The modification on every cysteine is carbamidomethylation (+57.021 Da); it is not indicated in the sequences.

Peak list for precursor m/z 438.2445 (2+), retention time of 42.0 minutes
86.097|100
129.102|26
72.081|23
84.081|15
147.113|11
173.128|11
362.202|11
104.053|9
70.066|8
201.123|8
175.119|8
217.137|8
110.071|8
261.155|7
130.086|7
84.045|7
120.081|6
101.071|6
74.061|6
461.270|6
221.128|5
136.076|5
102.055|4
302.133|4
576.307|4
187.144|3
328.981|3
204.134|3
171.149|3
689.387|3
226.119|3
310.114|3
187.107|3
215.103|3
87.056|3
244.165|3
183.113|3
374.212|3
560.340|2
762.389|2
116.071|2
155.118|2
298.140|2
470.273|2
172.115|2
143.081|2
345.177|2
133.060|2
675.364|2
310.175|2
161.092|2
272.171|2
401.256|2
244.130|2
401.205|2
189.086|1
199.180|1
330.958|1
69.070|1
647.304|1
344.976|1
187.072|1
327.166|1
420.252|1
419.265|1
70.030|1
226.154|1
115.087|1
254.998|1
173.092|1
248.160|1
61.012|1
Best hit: LSDVVTNK, 99%
Modifications: none; Calculated monoisotopic mass: 874.4760 Da; Precursor mass error: -1.8 ppm; Intensity explained: 64%; Backbone bonds with an ion: 7 of 7; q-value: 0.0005; Residues the ladder does not order: none
Interpreted peaks: 147.113 (y1 +K); 261.155 (y2 +N); 362.202 (y3 +T); 461.270 (y4 +V); 560.340 (y5 +V); 675.364 (y6 +D); 762.389 (y7 +S); 201.123 (b2 +LS); 129.102 (y1-H2O); 130.086 (y1-NH3); 244.130 (y2-NH3); 345.177 (y3-NH3); 183.113 (b2-H2O); 298.140 (b3-H2O); 173.128 (a2); 187.107 (internal-DV-CO); 215.103 (internal-DV); 302.133 (internal-SDV); 72.081 (V immonium); 74.061 (T immonium); 84.081 (K-NH3 immonium); 86.097 (L/I immonium); 87.056 (N immonium)

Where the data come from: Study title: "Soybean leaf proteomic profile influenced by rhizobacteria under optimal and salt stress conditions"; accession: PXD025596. Organism(s): Glycine max. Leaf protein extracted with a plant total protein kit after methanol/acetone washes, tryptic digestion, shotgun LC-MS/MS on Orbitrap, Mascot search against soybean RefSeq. Sample conditions: material: leaf; setting: growth chamber, vermiculite; time: 28 days after planting. Digestion of the proteins employed trypsin. The instrument in this experiment was Q Exactive HF.